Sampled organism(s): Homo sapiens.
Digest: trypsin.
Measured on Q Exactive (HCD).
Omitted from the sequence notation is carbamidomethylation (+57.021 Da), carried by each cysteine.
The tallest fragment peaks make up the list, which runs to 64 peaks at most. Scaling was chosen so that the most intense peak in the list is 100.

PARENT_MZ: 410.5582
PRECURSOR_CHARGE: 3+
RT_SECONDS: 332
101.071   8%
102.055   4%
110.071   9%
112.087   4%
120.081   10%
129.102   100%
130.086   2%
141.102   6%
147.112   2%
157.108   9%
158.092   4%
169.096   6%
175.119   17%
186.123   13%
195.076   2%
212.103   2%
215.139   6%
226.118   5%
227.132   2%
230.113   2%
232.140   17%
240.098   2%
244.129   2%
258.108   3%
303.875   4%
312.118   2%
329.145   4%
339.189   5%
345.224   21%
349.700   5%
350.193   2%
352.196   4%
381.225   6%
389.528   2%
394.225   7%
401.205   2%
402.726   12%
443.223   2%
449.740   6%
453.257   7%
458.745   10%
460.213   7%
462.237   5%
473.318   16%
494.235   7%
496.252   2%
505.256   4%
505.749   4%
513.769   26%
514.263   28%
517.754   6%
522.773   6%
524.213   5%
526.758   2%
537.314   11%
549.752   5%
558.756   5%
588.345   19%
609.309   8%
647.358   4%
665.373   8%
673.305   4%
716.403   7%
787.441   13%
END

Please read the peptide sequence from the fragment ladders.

A precursor at m/z 410.5582 with charge 3+ means a neutral mass of 1228.653 Da.

y series, C-terminal end first, starting from the mass of water plus a proton (19.018):
y1 175.119: +156.101 = R
y2 232.140: +57.021 = G
y3 345.224: +113.084 = L/I
y4 473.318: +128.094 = K
y5 588.345: +115.027 = D
y6 716.403: +128.058 = Q
y7 787.441: +71.038 = A
Last y -> MH+ (whole peptide): 442.22 = residues left unassigned

b ladder as read from the N-terminus, with a proton (1.007) as the base:
b2 186.123: +185.116 = tentatively G + K, order unknown
b4 443.223: +257.100 = tentatively A + W, or C(+57.02) + P, or E + Q, order unknown
b5 514.263: +71.040 = A

So far the sequence reads [185.116 Da][257.100 Da]AQDKLGR, with masses in place of the unread parts. Mass does not tell L from I, so L stands for either.

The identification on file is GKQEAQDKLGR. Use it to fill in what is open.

GK accounts for the 185.116 gap (calc. 185.116).
QE accounts for the 257.100 gap (calc. 257.101).
Calculated mass 1228.652 Da; observed 1228.653 Da.

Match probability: 0.99
Fragment matches: {"175.119": "y1", "232.140": "y2", "345.224": "y3", "473.318": "y4", "588.345": "y5", "716.403": "y6", "787.441": "y7", "394.225": "y7++", "458.745": "y8++", "522.773": "y9++", "186.123": "b2", "443.223": "b4", "514.263": "b5", "157.108": "y1-H2O", "158.092": "y1-NH3", "349.700": "y6-H2O++", "350.193": "y6-NH3++", "449.740": "y8-H2O++", "513.769": "y9-H2O++", "169.096": "b2-NH3", "496.252": "b5-H2O", "230.113": "int(QE-CO)", "240.098": "int(QE-H2O)", "244.129": "int(DK)", "258.108": "int(QE)", "329.145": "int(QEA)", "101.071": "Q immonium", "102.055": "E immonium", "112.087": "R-NH3 immonium"}